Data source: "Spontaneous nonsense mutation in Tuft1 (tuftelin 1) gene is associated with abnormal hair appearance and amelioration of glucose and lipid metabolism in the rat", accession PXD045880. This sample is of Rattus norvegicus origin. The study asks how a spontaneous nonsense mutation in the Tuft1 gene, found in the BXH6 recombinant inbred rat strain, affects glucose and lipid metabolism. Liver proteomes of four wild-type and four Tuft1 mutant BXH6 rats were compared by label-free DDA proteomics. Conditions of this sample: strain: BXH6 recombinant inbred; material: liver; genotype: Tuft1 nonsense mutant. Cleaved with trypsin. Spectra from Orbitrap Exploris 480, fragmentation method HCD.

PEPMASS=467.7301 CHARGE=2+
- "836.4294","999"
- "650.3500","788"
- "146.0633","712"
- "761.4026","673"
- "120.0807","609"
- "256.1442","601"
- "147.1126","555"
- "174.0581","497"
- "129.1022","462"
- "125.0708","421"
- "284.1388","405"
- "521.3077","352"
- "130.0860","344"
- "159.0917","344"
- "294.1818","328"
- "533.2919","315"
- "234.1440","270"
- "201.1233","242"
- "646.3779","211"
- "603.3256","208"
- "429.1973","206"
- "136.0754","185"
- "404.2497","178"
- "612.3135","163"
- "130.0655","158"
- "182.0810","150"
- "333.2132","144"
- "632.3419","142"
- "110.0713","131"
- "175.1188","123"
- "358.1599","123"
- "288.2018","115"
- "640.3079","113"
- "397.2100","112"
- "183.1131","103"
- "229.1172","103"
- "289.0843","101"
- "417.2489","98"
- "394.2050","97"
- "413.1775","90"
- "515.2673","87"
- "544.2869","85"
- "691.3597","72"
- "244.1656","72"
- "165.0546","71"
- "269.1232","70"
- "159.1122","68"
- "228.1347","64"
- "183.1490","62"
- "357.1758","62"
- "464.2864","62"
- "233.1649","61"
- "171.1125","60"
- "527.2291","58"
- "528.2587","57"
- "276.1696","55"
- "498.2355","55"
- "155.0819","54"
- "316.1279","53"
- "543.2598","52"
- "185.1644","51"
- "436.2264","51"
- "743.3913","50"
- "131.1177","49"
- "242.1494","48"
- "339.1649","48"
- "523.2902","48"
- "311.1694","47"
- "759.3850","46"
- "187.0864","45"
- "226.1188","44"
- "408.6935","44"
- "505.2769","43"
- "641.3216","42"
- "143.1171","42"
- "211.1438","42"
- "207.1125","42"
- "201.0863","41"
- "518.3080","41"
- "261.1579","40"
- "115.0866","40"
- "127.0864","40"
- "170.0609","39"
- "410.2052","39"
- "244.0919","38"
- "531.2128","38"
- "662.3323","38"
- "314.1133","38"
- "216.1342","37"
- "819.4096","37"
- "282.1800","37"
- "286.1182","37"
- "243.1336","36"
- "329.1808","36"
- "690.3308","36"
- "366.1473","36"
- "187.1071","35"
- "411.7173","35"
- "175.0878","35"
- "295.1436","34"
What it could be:
#1 [Acetyl]-MDLEAVSK | very strong
Precursor mass error: -2.2 ppm; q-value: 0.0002; Source protein: Phosphoacetylglucosamine mutase (Pgm3, A6I1U8); Protein positions: 1-8; Neutral mass: 933.446 Da; Order not shown by the fragments: none
Identified fragments:
147.1126 y1
234.1440 y2
333.2132 y3
404.2497 y4
533.2919 y5
646.3779 y6
761.4026 y7
174.0581 b1
289.0843 b2
531.2128 b4
129.1022 y1-H2O
130.0860 y1-NH3
216.1342 y2-H2O
743.3913 y7-H2O
146.0633 a1
358.1599 DLE internal
429.1973 DLEA internal